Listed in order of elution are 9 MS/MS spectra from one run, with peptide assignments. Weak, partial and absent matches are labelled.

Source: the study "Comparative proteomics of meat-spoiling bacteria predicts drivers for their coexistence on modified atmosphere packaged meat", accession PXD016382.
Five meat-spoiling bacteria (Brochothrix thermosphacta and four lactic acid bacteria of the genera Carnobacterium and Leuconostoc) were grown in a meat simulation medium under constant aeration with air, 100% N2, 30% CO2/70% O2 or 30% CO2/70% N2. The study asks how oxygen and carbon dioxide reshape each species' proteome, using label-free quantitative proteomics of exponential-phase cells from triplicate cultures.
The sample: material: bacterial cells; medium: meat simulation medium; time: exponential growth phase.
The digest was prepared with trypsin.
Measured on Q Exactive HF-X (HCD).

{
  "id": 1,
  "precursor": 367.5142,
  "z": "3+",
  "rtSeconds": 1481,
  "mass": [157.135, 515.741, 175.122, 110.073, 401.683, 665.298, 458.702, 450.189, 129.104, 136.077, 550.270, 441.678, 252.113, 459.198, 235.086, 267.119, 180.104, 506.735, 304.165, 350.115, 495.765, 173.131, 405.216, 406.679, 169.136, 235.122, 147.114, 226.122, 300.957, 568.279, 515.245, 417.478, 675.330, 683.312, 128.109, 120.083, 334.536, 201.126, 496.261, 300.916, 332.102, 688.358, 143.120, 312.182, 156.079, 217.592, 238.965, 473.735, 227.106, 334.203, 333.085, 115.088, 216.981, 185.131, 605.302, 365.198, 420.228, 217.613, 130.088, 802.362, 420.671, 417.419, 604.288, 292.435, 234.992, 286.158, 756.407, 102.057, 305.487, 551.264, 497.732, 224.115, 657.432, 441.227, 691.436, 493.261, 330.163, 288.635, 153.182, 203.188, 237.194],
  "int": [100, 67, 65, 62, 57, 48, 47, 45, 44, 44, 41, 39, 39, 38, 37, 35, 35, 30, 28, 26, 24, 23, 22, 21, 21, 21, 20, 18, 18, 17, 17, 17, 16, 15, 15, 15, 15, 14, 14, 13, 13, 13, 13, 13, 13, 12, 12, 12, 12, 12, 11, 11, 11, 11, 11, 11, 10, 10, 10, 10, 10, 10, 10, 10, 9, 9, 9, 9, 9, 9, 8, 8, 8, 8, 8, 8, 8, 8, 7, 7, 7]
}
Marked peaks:
102.06,Imm-E
110.07,Imm-H
136.08,Imm-Y
157.14,a2
175.12,y1
185.13,b2
286.16,y2-18
304.17,y2
365.20,int(LNH)
401.68,y6^2
405.22,y3
450.19,y7-17^2
458.70,y7^2
506.74,y8-17^2
515.25,y8^2
550.27,y4-18
568.28,y4
665.30,y5
802.36,y6
Putative peptide: ALNHD[-18.0106]YTER, probability 45%; or ALNHDYT[-18.0106]ER, probability 30%

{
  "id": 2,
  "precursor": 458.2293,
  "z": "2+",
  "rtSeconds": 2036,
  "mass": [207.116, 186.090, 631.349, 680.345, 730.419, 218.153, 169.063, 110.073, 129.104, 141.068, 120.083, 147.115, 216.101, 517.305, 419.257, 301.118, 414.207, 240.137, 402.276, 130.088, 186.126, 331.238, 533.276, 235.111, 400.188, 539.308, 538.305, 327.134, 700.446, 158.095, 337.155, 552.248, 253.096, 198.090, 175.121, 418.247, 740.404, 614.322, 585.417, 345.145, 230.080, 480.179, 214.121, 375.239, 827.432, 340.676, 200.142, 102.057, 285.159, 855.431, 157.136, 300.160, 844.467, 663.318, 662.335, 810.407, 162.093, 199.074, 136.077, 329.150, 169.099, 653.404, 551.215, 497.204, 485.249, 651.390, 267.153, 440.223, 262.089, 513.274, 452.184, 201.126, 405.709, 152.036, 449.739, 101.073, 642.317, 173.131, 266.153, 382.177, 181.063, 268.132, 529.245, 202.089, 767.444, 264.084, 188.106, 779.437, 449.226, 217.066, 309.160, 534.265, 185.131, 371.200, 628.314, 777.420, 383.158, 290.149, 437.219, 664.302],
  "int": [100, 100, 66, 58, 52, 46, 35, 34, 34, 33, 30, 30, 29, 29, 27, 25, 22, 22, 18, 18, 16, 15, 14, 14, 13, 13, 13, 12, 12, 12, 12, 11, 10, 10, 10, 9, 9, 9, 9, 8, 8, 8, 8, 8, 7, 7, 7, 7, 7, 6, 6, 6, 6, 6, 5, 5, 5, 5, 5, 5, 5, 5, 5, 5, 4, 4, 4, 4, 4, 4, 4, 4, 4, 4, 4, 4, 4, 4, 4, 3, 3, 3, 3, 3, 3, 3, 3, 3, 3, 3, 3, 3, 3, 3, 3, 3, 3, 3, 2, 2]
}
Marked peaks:
120.08,Imm-F
129.10,y1-18
130.09,y1-17
147.12,y1
207.12,a2
235.11,b2
340.68,y5^2
382.18,b3
414.21,y6^2
418.25,y3
497.20,b4
533.28,y4
662.34,y5-18
663.32,y5-17
680.35,y5
Putative peptide: SFFDRDK picked at isotope +1, probability 95%

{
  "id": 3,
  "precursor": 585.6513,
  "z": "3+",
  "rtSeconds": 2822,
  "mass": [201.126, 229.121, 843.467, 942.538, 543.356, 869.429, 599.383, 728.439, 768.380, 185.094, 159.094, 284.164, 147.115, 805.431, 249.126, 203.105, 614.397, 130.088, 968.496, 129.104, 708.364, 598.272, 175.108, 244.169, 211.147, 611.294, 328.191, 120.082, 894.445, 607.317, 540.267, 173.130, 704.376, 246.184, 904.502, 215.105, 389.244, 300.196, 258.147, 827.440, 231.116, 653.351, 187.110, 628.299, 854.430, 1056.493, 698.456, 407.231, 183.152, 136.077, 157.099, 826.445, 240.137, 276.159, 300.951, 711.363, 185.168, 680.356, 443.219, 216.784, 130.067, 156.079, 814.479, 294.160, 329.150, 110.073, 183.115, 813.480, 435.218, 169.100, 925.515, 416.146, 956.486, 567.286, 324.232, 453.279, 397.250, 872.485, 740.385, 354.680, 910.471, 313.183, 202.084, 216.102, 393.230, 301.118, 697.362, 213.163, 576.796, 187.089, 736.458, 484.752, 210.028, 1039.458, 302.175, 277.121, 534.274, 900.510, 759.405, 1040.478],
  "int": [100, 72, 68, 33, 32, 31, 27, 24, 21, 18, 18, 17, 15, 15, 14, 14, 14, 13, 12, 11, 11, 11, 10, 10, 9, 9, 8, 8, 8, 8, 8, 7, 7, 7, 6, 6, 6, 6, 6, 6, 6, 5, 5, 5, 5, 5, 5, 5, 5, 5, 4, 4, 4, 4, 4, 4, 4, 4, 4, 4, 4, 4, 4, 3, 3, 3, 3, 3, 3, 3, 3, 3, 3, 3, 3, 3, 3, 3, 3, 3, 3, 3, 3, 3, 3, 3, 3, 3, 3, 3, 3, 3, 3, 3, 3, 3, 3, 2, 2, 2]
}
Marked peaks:
110.07,Imm-H
129.10,a2
130.09,y1-17
147.12,y1
157.10,b2
258.15,y2-18
276.16,y2
294.16,b3
300.20,y5^2
389.24,y3
393.23,b4
540.27,b5
599.38,y5
653.35,b6
698.46,y6
740.39,b7
813.48,y7
814.48,y7 isotope
854.43,b8
900.51,y8
1039.46,b10-17
1056.49,b10
Putative peptide: GVHVM[+15.9949]LSNSDVPLIEK picked at isotope +1, probability 99%

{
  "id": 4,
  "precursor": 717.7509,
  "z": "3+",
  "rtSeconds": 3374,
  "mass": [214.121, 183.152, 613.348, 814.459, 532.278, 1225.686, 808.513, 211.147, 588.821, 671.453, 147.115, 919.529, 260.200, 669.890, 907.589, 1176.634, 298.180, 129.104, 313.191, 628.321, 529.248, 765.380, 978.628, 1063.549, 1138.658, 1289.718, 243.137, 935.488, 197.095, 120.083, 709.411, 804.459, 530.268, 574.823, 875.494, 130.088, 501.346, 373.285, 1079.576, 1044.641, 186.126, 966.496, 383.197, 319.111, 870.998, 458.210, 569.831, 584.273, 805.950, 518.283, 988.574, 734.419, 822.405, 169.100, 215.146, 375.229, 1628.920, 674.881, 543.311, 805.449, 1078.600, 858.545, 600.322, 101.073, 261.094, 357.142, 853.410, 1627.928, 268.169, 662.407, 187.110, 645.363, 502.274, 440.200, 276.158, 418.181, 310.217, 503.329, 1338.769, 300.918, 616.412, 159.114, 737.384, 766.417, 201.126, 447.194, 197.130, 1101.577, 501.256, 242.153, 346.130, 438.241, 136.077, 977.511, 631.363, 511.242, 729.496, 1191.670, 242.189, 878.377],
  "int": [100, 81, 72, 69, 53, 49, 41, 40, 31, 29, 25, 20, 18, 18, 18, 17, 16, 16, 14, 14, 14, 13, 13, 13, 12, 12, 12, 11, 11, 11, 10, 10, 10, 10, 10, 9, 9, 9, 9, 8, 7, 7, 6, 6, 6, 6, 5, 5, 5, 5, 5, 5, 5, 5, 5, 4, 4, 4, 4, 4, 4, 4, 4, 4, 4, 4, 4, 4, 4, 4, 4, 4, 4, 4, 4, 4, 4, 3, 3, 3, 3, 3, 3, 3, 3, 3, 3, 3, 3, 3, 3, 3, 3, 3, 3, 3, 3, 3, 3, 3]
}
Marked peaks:
129.10,y1-18
130.09,y1-17
147.12,y1
186.13,a2
197.10,b2-17
214.12,b2
276.16,y2
298.18,int(LPS)
310.22,int(VPL)
313.19,b3
357.14,int(PSGD)
375.23,y3
503.33,y4
584.27,int(PSGDNI)
616.41,y5
729.50,y6
805.45,y15-18^2
805.95,y15-17^2
814.46,y15^2
858.55,y7
871.00,y16^2
919.53,y17^2
1044.64,y9
1627.93,y15
1628.92,y15 isotope
Putative peptide: VNVPLPSGDNISVEILKVEK picked at isotope +1, probability 99%

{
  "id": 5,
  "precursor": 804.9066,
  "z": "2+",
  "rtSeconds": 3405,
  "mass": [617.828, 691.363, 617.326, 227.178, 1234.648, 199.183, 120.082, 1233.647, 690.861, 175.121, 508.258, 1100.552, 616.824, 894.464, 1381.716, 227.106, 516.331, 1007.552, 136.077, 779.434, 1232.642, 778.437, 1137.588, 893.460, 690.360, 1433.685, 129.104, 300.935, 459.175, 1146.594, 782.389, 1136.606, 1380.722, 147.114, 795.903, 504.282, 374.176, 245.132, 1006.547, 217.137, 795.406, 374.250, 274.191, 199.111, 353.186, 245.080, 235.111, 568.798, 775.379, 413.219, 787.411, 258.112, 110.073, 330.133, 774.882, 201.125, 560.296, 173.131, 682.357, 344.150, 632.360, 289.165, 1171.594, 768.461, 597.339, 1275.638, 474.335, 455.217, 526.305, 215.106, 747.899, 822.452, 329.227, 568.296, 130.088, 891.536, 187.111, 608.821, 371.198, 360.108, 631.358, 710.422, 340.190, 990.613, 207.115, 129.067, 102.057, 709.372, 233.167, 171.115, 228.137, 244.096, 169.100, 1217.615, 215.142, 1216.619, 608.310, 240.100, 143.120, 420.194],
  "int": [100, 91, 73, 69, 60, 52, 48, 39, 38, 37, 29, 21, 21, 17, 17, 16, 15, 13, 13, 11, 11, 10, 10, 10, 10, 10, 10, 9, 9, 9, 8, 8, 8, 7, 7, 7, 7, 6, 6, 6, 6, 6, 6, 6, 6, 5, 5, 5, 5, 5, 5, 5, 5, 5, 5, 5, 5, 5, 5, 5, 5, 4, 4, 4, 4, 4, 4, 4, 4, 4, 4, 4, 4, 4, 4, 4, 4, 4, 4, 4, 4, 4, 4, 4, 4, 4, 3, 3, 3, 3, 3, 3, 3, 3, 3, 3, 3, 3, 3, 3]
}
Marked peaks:
102.06,Imm-E
110.07,Imm-H
120.08,Imm-F
129.10,y1-18
130.09,y1-17
136.08,Imm-Y
147.11,y1
169.10,b2-18
187.11,b2
413.22,y3
526.31,y4
597.34,y5
710.42,y6
795.90,parent-18^2
1146.59,y10
1275.64,y11
Putative peptide: VSFEGTDYLALHEK, probability 65%

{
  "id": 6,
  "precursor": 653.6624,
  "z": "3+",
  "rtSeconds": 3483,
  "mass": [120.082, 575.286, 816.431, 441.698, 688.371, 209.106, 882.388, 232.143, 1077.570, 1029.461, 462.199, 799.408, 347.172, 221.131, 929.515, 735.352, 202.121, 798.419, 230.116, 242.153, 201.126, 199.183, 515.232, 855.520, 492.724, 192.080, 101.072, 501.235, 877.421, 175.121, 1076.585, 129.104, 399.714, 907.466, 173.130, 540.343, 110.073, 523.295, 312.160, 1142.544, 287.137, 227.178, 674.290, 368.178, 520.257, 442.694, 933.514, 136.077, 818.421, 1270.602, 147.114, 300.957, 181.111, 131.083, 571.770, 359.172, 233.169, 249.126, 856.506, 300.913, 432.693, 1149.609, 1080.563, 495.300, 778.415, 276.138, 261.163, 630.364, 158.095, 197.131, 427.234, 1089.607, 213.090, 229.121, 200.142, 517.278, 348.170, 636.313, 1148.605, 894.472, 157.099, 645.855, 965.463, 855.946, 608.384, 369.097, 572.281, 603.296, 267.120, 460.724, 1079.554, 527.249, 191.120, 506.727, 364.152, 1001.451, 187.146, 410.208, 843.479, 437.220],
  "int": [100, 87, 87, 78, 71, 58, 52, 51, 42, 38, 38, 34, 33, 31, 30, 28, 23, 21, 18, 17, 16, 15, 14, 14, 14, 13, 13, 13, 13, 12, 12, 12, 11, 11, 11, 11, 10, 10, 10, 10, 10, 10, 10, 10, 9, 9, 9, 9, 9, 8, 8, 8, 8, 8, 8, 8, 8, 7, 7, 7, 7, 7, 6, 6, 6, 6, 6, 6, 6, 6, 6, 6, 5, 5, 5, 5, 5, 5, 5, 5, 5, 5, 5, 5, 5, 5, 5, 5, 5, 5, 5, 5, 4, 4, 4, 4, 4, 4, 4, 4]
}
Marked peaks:
101.07,Imm-Q
110.07,Imm-H
120.08,Imm-F
158.10,y1-17
173.13,int(VT-28)
175.12,y1
181.11,a2
199.18,int(IL-28)
201.13,int(VT)
209.11,b2
213.09,int(PD)
227.18,int(IL)
229.12,int(LD)
232.14,y2
233.17,int(FL-28)
242.15,int(LQ)
261.16,int(FL)
312.16,int(PDV)
347.17,y3
359.17,b7-18^2
368.18,b7^2
399.71,y7-18^2
432.69,b8-18^2
441.70,b8^2
462.20,y4
515.23,b9^2
520.26,b5
527.25,int(PDVTN)
571.77,b10^2
575.29,y5
603.30,b6-18
674.29,int(PDVTNM[+15.9949])
688.37,y6
735.35,b7
798.42,y7-18
799.41,y7-17
816.43,y7
882.39,b8
929.52,y8
965.46,b9-64
1029.46,b9
1076.59,y9
1142.54,b10
1270.60,b11
Putative peptide: AHPDVTNM[+15.9949]FLQILDDGR picked at isotope +1, probability 99%

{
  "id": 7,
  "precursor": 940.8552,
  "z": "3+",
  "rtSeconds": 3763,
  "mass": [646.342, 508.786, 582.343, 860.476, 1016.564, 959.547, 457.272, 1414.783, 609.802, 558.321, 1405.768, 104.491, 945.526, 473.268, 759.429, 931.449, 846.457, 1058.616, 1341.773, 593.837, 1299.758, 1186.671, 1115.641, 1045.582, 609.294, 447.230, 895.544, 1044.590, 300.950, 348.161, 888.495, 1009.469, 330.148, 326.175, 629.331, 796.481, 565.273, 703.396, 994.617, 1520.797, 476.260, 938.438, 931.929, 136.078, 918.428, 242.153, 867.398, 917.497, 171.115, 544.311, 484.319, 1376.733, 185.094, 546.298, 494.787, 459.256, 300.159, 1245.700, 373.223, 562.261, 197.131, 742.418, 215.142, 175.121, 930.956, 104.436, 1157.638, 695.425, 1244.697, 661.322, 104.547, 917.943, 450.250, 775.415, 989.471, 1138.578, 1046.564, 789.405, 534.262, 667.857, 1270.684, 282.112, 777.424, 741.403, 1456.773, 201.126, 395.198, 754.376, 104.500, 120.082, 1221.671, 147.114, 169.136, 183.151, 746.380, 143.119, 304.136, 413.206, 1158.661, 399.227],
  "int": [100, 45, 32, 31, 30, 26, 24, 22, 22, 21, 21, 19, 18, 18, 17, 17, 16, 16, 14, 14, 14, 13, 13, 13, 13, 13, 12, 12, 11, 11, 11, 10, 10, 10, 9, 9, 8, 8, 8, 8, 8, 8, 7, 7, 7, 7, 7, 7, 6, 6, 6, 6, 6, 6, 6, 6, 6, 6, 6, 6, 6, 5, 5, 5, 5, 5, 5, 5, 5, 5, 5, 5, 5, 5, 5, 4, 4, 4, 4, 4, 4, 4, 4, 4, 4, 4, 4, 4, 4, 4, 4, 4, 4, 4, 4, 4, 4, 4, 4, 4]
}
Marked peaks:
136.08,Imm-Y
143.12,int(AV-28)
171.12,int(AV)
175.12,y1
185.09,int(PS)
197.13,int(TI-18)
201.13,int(VT)
215.14,int(TI)
242.15,int(AVA)
300.16,int(AID)
326.18,int(DPL)
330.15,int(PSY-18)
348.16,int(PSY)
399.23,int(VAID)
413.21,int(IDPS)
447.23,int(PSYV)
450.25,b5
473.27,b10^2
508.79,b11^2
546.30,int(PSYVV)
558.32,b12^2
565.27,b6
582.34,y5-64
593.84,b13^2
646.34,y5
695.43,y6-64
759.43,y6
775.42,b8
796.48,y7-64
846.46,b9
860.48,y7
895.54,y8-64
945.53,b10
959.55,y8
994.62,y9-64
1016.56,b11
1058.62,y9
1115.64,b12
1186.67,b13
1221.67,y10
1299.76,b14
1341.77,y12-64
1405.77,y12
1414.78,b15
1520.80,y13
Putative peptide: GAALHDPLAVAVAIDPSYVVTIPLNM[+15.9949]R picked at isotope +1, probability 95%

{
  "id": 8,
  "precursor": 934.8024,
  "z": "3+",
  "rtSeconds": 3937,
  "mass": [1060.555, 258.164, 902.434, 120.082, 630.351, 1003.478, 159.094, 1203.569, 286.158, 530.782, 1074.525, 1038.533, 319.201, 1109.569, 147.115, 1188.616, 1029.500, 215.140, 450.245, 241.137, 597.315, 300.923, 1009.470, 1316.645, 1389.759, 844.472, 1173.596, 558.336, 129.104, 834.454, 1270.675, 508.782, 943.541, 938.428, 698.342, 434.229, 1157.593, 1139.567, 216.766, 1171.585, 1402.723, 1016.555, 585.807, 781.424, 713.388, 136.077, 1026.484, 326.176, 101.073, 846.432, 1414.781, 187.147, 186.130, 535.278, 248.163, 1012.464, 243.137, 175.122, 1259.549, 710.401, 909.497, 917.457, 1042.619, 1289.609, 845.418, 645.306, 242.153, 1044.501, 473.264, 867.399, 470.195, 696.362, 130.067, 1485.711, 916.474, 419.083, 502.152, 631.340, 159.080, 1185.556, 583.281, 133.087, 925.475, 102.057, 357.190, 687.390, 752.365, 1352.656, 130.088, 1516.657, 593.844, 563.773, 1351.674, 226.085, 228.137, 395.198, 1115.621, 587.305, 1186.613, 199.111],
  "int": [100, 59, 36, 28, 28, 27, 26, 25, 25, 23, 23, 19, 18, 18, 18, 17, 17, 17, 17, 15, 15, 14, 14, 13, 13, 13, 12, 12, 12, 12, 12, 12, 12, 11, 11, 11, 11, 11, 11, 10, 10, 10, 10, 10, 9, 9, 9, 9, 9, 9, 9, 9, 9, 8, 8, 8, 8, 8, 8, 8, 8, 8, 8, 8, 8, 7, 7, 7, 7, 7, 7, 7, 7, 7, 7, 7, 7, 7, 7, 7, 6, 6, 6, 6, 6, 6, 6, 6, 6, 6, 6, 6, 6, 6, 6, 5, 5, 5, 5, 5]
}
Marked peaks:
101.07,a1
102.06,Imm-E
120.08,Imm-F
129.10,y1-18
130.09,y1-17
147.12,y1
248.16,y2
319.20,y3
470.20,b5-17
583.28,b6-17
696.36,b7-17
713.39,b7
925.48,y8
1026.48,b10-18
1044.50,b10
1139.57,b11-18
1157.59,b11
Putative peptide: QATEGLIDESLFENQAEQALFM[+15.9949]ATK picked at isotope +2, probability 85%

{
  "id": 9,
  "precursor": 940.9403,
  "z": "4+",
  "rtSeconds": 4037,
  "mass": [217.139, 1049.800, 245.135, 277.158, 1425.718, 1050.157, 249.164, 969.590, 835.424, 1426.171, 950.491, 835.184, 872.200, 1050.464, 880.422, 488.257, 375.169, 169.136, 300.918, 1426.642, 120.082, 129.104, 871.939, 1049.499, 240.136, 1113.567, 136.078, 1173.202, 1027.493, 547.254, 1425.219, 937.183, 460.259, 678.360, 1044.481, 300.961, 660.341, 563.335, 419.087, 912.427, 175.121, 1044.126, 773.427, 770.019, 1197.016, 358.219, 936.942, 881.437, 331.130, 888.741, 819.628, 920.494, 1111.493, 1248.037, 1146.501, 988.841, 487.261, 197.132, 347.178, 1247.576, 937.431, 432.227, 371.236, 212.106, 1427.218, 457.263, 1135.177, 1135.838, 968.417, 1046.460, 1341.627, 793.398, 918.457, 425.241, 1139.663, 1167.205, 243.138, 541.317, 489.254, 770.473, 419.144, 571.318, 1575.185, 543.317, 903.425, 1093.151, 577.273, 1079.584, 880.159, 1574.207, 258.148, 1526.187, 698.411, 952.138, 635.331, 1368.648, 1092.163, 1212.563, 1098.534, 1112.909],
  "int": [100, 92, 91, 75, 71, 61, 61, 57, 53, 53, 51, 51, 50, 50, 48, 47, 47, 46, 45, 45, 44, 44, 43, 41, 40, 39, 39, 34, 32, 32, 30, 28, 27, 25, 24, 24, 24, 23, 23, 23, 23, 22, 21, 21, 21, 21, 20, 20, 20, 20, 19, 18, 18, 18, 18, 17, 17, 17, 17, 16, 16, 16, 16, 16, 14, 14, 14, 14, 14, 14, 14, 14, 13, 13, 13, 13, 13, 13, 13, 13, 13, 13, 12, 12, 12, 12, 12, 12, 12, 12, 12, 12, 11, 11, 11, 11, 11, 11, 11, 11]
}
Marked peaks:
120.08,Imm-F
136.08,Imm-Y
175.12,y1
217.14,a2
245.14,b2
358.22,b3
487.26,b4
563.34,y4
660.34,y5-18
678.36,y5
793.40,y6
835.42,b15^2
880.42,y7
1027.49,y8
1046.46,y17^2
1092.16,y28^3
1098.53,y9
1135.18,y29^3
1146.50,y19^2
1197.02,y20^2
1212.56,y10
1341.63,y11
Putative peptide: LMIEKPFGTSYTTAEELQNDLENAFSDDQLFR with a calcium ion in place of two protons (+37.947 Da) (unlocalised), probability 40%